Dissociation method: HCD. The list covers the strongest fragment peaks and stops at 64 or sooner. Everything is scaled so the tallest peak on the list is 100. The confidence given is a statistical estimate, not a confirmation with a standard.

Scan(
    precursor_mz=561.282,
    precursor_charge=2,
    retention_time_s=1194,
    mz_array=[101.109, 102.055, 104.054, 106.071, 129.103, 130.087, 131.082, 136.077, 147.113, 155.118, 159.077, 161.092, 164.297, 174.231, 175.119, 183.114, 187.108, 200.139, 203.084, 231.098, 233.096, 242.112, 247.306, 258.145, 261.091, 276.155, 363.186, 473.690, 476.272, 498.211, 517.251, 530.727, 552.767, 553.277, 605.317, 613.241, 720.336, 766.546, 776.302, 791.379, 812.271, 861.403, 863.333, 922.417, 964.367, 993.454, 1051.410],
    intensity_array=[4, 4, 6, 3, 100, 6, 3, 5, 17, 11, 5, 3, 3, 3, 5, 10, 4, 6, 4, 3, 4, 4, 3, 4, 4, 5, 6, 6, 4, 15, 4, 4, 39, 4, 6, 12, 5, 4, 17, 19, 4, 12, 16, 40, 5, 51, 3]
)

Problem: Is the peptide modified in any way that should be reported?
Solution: No, nothing to report.

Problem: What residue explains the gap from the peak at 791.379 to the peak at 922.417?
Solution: The gap is 131.038, which matches methionine (M), residue mass 131.040.

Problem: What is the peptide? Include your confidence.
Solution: KAMADELSEK
P(correct): 0.99

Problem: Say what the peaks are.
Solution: {"y1": 147.113, "y2": 276.155, "y3": 363.186, "y4": 476.272, "y5": 605.317, "y6": 720.336, "y7": 791.379, "y8": 922.417, "y9": 993.454, "b2": 200.139, "b5": 517.251, "y1-H2O": 129.103, "y1-NH3": 130.087, "y2-H2O": 258.145, "b2-NH3": 183.114, "a1": 101.109, "parent-NH3²⁺": 552.767, "int(AM)": 203.084, "imm(E)": 102.055, "imm(M)": 104.054}

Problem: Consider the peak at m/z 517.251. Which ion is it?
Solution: The ion observed at m/z 517.251 is b5. It represents the first 5 residues (KAMAD), charge 1+.

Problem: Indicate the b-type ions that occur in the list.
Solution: b2 and b5.

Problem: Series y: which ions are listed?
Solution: y1, y2, y3, y4, y5, y6, y7, y8 and y9.